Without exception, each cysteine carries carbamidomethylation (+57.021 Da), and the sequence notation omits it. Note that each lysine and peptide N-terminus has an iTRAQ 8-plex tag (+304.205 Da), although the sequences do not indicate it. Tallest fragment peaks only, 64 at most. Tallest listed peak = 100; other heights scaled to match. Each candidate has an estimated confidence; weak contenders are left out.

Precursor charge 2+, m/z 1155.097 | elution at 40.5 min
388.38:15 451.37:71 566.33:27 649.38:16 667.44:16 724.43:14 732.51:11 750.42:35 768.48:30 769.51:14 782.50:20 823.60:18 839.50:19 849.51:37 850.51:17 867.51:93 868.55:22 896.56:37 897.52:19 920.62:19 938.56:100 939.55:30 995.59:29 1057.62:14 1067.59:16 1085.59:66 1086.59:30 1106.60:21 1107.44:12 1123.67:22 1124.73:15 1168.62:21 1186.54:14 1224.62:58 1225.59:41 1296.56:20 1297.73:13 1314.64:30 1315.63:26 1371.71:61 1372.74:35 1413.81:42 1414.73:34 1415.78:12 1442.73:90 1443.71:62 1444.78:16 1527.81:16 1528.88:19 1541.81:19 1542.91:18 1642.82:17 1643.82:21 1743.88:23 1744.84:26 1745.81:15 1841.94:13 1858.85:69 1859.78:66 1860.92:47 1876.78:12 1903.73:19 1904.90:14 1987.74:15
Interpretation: TCTTVAFTQVNSEDK
Match confidence: high, 99%
Mods: only the fixed ones; Molecular formula: C84[13C]14H161N25[15N]2O34S; Monoisotopic mass: 2308.1830 Da; Neutral mass: 2308.179 Da
Fragment matches: 451.37 is y1+, 566.33 is b2+ or y2+, 649.38 is b3-H2O+, 667.44 is b3+, 750.42 is b4-H2O+, 768.48 is b4+, 769.51 is b4+ M+1, 782.50 is y4+, 839.50 is a5+, 849.51 is b5-H2O+, 850.51 is b5-H2O+ M+1, 867.51 is b5+, 868.55 is b5+ M+1, 896.56 is y5+, 897.52 is y5+ M+1, 920.62 is b6-H2O+, 938.56 is b6+, 939.55 is b6+ M+1, 995.59 is y6+, 1057.62 is a7+, 1067.59 is b7-H2O+, 1085.59 is b7+, 1086.59 is b7+ M+1, 1106.60 is y7-NH3+, 1107.44 is y7-NH3+ M+1, 1123.67 is y7+, 1124.73 is y7+ M+1, 1168.62 is b8-H2O+, 1186.54 is b8+, 1224.62 is y8+, 1225.59 is y8+ M+1, 1314.64 is b9+, 1315.63 is b9+ M+1, 1371.71 is y9+, 1372.74 is y9+ M+1, 1413.81 is b10+, 1414.73 is b10+ M+1, 1442.73 is y10+, 1443.71 is y10+ M+1, 1527.81 is b11+, 1528.88 is b11+ M+1, 1541.81 is y11+, 1542.91 is y11+ M+1, 1642.82 is y12+, 1643.82 is y12+ M+1, 1743.88 is b13+ or y13+, 1841.94 is b14-NH3+, 1858.85 is b14+, 1859.78 is b14+ M+1

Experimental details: The sample was taken from Rattus rattus. Sample details: material: INS-1E insulinoma cells; strain: INS-1E. enzyme=trypsin. Fragmentation by CID; spectra measured on LTQ Orbitrap Velos. Low-resolution MS/MS; allow 0.5 m/z on fragment masses.